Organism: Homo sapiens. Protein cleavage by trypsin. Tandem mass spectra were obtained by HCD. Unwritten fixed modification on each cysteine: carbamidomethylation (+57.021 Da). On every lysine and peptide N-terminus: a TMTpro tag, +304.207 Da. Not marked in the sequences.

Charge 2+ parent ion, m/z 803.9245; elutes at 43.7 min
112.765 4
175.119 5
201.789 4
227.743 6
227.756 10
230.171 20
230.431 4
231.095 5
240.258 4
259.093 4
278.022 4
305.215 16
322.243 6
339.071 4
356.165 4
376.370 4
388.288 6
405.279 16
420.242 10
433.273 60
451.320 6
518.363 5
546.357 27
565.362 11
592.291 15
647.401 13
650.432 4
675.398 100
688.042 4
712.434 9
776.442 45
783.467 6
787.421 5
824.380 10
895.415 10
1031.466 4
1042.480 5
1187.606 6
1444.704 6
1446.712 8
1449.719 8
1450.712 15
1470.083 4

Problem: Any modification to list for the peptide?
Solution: No reportable modification.

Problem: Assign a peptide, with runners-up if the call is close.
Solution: DGDMTAFNK
Reliability: almost certain

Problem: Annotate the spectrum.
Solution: 305.215 is intact tag, 420.242 is b1, 451.320 is y1, 565.362 is y2, 592.291 is b3, 712.434 is y3, 783.467 is y4, 824.380 is b5, 895.415 is b6, 1042.480 is b7, 1187.606 is y8

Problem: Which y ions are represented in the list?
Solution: y1, y2, y3, y4 and y8.

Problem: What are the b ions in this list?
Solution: b1, b3, b5, b6 and b7.